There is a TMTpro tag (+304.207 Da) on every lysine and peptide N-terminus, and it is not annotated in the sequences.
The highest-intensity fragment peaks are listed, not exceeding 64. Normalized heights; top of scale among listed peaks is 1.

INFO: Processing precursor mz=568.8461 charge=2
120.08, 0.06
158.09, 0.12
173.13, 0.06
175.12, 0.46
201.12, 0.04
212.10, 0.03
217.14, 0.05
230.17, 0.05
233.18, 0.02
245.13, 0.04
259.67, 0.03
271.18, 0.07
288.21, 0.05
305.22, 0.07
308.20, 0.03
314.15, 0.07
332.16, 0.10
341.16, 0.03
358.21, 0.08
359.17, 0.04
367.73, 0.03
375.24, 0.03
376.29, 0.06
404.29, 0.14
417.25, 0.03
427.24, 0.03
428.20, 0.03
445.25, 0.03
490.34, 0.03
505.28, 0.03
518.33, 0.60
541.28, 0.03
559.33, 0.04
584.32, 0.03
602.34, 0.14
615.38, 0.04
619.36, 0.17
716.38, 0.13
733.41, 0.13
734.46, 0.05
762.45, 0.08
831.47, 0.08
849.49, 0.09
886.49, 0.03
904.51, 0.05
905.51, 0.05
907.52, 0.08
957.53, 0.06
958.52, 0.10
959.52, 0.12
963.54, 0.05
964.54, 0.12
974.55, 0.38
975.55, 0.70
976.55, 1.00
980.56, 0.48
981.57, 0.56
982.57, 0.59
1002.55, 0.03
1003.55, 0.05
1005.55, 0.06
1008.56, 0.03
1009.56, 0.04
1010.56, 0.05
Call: VNPFSLR, probability 0.99
Modifications: only the fixed ones
Monoisotopic mass: 1135.6674 Da
Precursor mass error: +9.0 ppm
Bond coverage: 6 of 6
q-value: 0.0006
Species: Mus musculus
Neutral mass: 1135.678 Da
Stretches of unproven order: none
Peak assignments: [(518.33, "b2"), (175.12, "y1"), (619.36, "y5"), (602.34, "y5-NH3"), (404.29, "b1"), (733.41, "y6"), (716.38, "y6-NH3"), (158.09, "y1-NH3"), (332.16, "internal PFS"), (849.49, "b5"), (762.45, "b4"), (831.47, "b5-H2O"), (358.21, "y3-NH3"), (314.15, "internal PFS-H2O"), (305.22, "tag ion"), (271.18, "y2-NH3"), (376.29, "a1"), (120.08, "Imm-F"), (734.46, "a4"), (288.21, "y2"), (359.17, "internal NPF"), (615.38, "b3"), (375.24, "y3"), (490.34, "a2"), (505.28, "y4-NH3"), (445.25, "internal PFSL")]

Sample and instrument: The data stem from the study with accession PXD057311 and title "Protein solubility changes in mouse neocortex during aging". The sample derives from Mus musculus. Recorded for this sample: run type: fraction series; material: neocortex; fraction: basic pH fraction 20. Proteolysis: trypsin. Spectra from Orbitrap Exploris 480, fragmentation method HCD.